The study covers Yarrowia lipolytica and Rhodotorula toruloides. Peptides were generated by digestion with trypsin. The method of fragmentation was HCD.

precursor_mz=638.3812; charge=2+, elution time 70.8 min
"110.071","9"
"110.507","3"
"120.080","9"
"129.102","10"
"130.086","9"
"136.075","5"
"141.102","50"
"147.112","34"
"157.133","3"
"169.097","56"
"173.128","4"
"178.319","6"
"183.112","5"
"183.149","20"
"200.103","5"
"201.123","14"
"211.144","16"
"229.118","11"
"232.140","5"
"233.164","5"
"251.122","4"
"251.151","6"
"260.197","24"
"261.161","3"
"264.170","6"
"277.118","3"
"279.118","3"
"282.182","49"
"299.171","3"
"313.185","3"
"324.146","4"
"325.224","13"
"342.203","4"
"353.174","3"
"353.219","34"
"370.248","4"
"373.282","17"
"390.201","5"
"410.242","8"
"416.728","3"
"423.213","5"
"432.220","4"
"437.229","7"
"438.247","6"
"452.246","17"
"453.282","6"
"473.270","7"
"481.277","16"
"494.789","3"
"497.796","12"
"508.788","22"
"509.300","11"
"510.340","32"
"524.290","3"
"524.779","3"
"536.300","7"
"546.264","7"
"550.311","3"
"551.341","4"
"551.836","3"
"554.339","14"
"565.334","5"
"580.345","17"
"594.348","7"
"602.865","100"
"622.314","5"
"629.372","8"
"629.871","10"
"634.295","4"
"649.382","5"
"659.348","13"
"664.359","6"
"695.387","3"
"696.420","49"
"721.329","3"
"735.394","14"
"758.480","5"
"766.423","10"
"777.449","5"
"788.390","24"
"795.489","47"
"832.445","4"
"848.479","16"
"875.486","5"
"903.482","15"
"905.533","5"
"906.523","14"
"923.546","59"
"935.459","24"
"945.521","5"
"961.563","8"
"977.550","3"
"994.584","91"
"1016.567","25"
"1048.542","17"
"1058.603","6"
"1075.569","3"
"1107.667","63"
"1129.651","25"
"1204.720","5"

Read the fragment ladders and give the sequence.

Neutral precursor mass: 1274.748 Da, from m/z 638.3812 at charge 2+.

y ions in order from the C-terminus, measured from water plus a proton (19.018):
y1 147.112: +128.094 = K
y2 260.197: +113.085 = L/I
y3 373.282: +113.085 = L/I
y4 510.340: +137.058 = H
y5 696.420: +186.080 = W
y6 795.489: +99.069 = V
y7 923.546: +128.057 = Q
y8 994.584: +71.038 = A
y9 1107.667: +113.083 = L/I
y10 1204.720: +97.053 = P
From the last y ion to the intact peptide (MH+): 71.04 = A

The b ladder begins at 1.007 (a proton) and is read from the N-terminus:
b2 169.097: +168.090 = a gap that could be A + P
b3 282.182: +113.085 = L/I
b4 353.219: +71.037 = A
b5 481.277: +128.058 = Q
b6 580.345: +99.068 = V
b7 766.423: +186.078 = W
b8 903.482: +137.059 = H
b9 1016.567: +113.085 = L/I
b10 1129.651: +113.084 = L/I
MH+ less water exceeds the last b ion by 128.09, corresponding to K

Assigned peptide APLAQVWHLIK, theoretical mass 1274.750 Da. Caveat: nothing in these steps tells L from I.

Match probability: 0.99
Peak labels:
602.865  y10++
994.584  y8+
1107.667  y9+
923.546  y7+
169.097  b2+
141.102  a2+
282.182  b3+
696.420  y5+
795.489  y6+
147.112  y1+
353.219  b4+
510.340  y4+
1016.567  b9+
1129.651  b10+
260.197  y2+
508.788  b9++
183.149  int. PL-CO
452.246  b8++
580.345  b6+
373.282  y3+
211.144  int. PL
481.277  b5+
903.482  b8+
554.339  y9++
906.523  y7-NH3+
325.224  a4+
497.796  y8++
129.102  y1-H2O+
766.423  b7+
629.871  prec-NH3++
110.071  Imm-H
130.086  y1-NH3+
410.242  int. PLAQ
629.372  prec-H2O++
437.229  int. WHL
594.348  y10-NH3++
536.300  int. VWHL
264.170  b3-H2O+
251.151  int. HL
453.282  a5+
565.334  b10++
423.213  int. VWH
1204.720  y10+
200.103  int. AQ
875.486  a8+
324.146  int. WH
299.171  int. AQV
313.185  int. LAQ
977.550  y8-NH3+
550.311  int. WHLI
695.387  int. PLAQVW